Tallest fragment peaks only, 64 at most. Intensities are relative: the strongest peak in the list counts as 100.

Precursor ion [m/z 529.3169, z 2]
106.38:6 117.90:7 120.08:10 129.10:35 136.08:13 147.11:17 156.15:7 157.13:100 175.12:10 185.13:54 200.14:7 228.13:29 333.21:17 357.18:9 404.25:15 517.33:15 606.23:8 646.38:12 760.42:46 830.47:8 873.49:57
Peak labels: 129.10 is y1-H2O, 147.11 is y1, 157.13 is a2, 185.13 is b2, 200.14 is int. LN-CO, 228.13 is int. LN, 333.21 is y3, 357.18 is int. LNE, 404.25 is y4, 517.33 is y5, 760.42 is y7, 873.49 is y8
Peptide matches:
#1 ALLNELASVK (99%)
Precursor mass error: +1.3 ppm | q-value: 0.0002 | Measured neutral mass: 1056.619 Da

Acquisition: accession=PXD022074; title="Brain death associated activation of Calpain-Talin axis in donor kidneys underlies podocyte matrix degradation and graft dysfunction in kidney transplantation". The sample was sourced from Homo sapiens. Sample conditions: run type: fraction series; material: kidney cortex biopsy, pooled; fraction: gel slice 07. Proteins were digested with trypsin. Instrument of acquisition: Q Exactive HF.